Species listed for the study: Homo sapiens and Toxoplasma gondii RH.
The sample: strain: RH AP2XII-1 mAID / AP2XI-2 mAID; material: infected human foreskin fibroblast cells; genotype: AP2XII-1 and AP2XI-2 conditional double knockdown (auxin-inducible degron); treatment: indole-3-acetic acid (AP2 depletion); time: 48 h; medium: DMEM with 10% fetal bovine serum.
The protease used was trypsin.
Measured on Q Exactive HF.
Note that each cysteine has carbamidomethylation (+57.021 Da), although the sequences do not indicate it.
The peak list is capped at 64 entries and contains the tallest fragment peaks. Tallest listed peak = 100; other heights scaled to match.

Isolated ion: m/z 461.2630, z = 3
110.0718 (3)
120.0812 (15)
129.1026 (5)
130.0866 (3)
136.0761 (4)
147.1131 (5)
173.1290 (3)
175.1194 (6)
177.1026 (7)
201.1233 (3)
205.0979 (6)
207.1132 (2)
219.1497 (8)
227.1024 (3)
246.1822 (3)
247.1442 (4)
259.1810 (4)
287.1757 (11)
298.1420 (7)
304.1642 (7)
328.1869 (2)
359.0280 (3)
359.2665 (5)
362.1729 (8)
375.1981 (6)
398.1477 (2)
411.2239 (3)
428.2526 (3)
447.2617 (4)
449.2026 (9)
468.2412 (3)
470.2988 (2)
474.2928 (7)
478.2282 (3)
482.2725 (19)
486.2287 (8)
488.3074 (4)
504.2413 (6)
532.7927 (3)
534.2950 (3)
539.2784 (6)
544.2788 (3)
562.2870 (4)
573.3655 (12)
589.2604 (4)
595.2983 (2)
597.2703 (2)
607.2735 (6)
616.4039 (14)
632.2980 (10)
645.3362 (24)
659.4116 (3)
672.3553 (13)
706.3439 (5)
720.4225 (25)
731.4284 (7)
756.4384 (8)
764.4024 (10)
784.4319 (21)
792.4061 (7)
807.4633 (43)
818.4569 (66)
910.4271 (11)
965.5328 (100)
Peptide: LGFVFSDKELVK - 99%
Molecular formula: C66H104N14O18
Monoisotopic mass: 1380.7653 Da
Matched intensity: 40%
Taxon: Toxoplasma gondii
Residues the ladder does not order: L1-V4
Fragment ions:
110.0718 (3) (none)
120.0812 (15) (imm(F))
129.1026 (5) (y1-18)
130.0866 (3) (y1-17)
136.0761 (4) (none)
147.1131 (5) (y1)
173.1290 (3) (none)
175.1194 (6) (none)
177.1026 (7) (none)
201.1233 (3) (none)
205.0979 (6) (none)
207.1132 (2) (none)
219.1497 (8) (none)
227.1024 (3) (none)
246.1822 (3) (y2)
247.1442 (4) (none)
259.1810 (4) (none)
287.1757 (11) (none)
298.1420 (7) (none)
304.1642 (7) (int. GFV)
328.1869 (2) (none)
359.0280 (3) (none)
359.2665 (5) (y3)
362.1729 (8) (none)
375.1981 (6) (none)
398.1477 (2) (none)
411.2239 (3) (none)
428.2526 (3) (none)
447.2617 (4) (none)
449.2026 (9) (int. VFSD)
468.2412 (3) (none)
470.2988 (2) (y4-18)
474.2928 (7) (none)
478.2282 (3) (int. FSDK)
482.2725 (19) (none)
486.2287 (8) (none)
488.3074 (4) (y4)
504.2413 (6) (none)
532.7927 (3) (none)
534.2950 (3) (none)
539.2784 (6) (none)
544.2788 (3) (none)
562.2870 (4) (none)
573.3655 (12) (none)
589.2604 (4) (none)
595.2983 (2) (none)
597.2703 (2) (none)
607.2735 (6) (none)
616.4039 (14) (y5)
632.2980 (10) (none)
645.3362 (24) (none)
659.4116 (3) (none)
672.3553 (13) (none)
706.3439 (5) (none)
720.4225 (25) (none)
731.4284 (7) (y6)
756.4384 (8) (none)
764.4024 (10) (none)
784.4319 (21) (none)
792.4061 (7) (none)
807.4633 (43) (none)
818.4569 (66) (y7)
910.4271 (11) (none)
965.5328 (100) (y8)